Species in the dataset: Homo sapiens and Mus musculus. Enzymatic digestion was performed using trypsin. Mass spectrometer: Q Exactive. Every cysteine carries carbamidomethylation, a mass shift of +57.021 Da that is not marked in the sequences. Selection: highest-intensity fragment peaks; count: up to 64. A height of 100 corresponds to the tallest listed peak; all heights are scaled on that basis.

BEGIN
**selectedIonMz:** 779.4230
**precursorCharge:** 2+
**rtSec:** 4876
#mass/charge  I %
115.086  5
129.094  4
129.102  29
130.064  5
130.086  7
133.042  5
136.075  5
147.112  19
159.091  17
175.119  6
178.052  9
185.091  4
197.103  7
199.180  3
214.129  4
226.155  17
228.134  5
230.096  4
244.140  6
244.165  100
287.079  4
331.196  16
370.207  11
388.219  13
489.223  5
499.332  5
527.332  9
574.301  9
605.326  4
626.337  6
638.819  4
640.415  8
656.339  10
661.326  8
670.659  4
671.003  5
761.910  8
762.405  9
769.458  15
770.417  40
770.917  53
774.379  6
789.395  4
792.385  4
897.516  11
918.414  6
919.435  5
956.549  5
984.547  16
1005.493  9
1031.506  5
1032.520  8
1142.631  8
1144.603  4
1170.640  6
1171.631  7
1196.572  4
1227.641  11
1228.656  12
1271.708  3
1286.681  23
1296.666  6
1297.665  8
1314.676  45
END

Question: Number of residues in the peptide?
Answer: Residues: 14.

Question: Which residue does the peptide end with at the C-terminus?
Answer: That is lysine (K).

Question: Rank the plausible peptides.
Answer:
1) GRTVIIEQSWGSPK 99%

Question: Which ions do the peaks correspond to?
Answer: 147.112 is y1, 244.165 is y2, 331.196 is y3, 388.219 is y4, 574.301 is y5, 661.326 is y6, 789.395 is y7, 918.414 is y8, 1031.506 is y9, 1144.603 is y10, 214.129 is b2, 527.332 is b5, 640.415 is b6, 769.458 is b7, 897.516 is b8, 984.547 is b9, 1170.640 is b10, 1227.641 is b11, 1314.676 is b12, 129.102 is y1-H2O, 130.086 is y1-NH3, 226.155 is y2-H2O, 370.207 is y4-H2O, 197.103 is b2-NH3, 605.326 is b11-H2O++, 1296.666 is b12-H2O, 1297.665 is b12-NH3, 499.332 is a5, 956.549 is a9, 1142.631 is a10, 1286.681 is a12, 770.417 is precursor-H2O++, 770.917 is precursor-NH3++, 185.091 is SP internal, 159.091 is immonium W

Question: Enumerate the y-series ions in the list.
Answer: y1, y2, y3, y4, y5, y6, y7, y8, y9 and y10.